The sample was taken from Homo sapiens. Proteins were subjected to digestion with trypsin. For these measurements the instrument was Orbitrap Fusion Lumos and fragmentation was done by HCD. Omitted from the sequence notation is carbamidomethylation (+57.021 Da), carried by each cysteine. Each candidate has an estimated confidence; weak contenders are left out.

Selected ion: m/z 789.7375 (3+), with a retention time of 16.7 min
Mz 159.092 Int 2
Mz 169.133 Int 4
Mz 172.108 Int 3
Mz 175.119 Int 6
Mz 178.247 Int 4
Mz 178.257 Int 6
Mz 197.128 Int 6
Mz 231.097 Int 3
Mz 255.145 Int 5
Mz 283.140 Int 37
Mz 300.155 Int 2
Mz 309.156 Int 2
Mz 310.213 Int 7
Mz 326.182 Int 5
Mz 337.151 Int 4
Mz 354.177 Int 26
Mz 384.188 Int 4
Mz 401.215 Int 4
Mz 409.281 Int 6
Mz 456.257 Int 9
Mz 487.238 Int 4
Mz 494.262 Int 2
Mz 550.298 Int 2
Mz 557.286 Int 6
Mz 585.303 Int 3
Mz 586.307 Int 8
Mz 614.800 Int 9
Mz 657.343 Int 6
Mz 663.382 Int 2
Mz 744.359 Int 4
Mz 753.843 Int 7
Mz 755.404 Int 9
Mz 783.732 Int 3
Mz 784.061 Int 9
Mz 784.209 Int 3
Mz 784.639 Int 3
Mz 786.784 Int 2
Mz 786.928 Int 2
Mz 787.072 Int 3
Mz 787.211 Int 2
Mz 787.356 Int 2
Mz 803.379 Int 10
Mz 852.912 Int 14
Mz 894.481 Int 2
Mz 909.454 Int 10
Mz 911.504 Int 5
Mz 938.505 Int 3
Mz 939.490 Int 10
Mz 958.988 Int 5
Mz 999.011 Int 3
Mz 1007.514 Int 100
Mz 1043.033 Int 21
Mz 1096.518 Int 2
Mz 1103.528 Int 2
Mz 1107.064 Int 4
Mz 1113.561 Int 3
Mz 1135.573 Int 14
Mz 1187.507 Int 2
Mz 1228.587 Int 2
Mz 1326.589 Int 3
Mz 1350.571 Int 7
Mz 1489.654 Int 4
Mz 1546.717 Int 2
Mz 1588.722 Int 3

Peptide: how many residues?
It has 22 residues.

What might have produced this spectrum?
PGQAPVLVVYDDSDRPSGIPER (secure)

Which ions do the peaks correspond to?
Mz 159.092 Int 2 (none)
Mz 169.133 Int 4 (internal PV-CO)
Mz 172.108 Int 3 (none)
Mz 175.119 Int 6 (y1)
Mz 178.247 Int 4 (none)
Mz 178.257 Int 6 (none)
Mz 197.128 Int 6 (internal PV)
Mz 231.097 Int 3 (none)
Mz 255.145 Int 5 (a3)
Mz 283.140 Int 37 (b3)
Mz 300.155 Int 2 (none)
Mz 309.156 Int 2 (none)
Mz 310.213 Int 7 (internal PVL)
Mz 326.182 Int 5 (a4)
Mz 337.151 Int 4 (b4-NH3)
Mz 354.177 Int 26 (b4)
Mz 384.188 Int 4 (y3-NH3)
Mz 401.215 Int 4 (y3)
Mz 409.281 Int 6 (internal PVLV)
Mz 456.257 Int 9 (y8^2+)
Mz 487.238 Int 4 (none)
Mz 494.262 Int 2 (none)
Mz 550.298 Int 2 (b6)
Mz 557.286 Int 6 (y10^2+)
Mz 585.303 Int 3 (none)
Mz 586.307 Int 8 (none)
Mz 614.800 Int 9 (y11^2+)
Mz 657.343 Int 6 (none)
Mz 663.382 Int 2 (b7)
Mz 744.359 Int 4 (none)
Mz 753.843 Int 7 (y13^2+)
Mz 755.404 Int 9 (y7)
Mz 783.732 Int 3 (prec-H2O^3+)
Mz 784.061 Int 9 (prec-NH3^3+)
Mz 784.209 Int 3 (none)
Mz 784.639 Int 3 (none)
Mz 786.784 Int 2 (none)
Mz 786.928 Int 2 (none)
Mz 787.072 Int 3 (none)
Mz 787.211 Int 2 (none)
Mz 787.356 Int 2 (none)
Mz 803.379 Int 10 (y14^2+)
Mz 852.912 Int 14 (y15^2+)
Mz 894.481 Int 2 (y8-NH3)
Mz 909.454 Int 10 (y16^2+)
Mz 911.504 Int 5 (y8)
Mz 938.505 Int 3 (none)
Mz 939.490 Int 10 (none)
Mz 958.988 Int 5 (y17^2+)
Mz 999.011 Int 3 (none)
Mz 1007.514 Int 100 (y18^2+)
Mz 1043.033 Int 21 (y19^2+)
Mz 1096.518 Int 2 (none)
Mz 1103.528 Int 2 (none)
Mz 1107.064 Int 4 (y20^2+)
Mz 1113.561 Int 3 (y10)
Mz 1135.573 Int 14 (y21^2+)
Mz 1187.507 Int 2 (none)
Mz 1228.587 Int 2 (y11)
Mz 1326.589 Int 3 (y12-NH3)
Mz 1350.571 Int 7 (none)
Mz 1489.654 Int 4 (y13-NH3)
Mz 1546.717 Int 2 (none)
Mz 1588.722 Int 3 (y14-NH3)

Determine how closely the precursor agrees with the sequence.
The calculated m/z equals 789.7362; accordingly, the error equals +1.7 ppm.

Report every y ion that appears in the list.
y1, y3, y7, y8, y10, y11, y13, y14, y15, y16, y17, y18, y19, y20 and y21.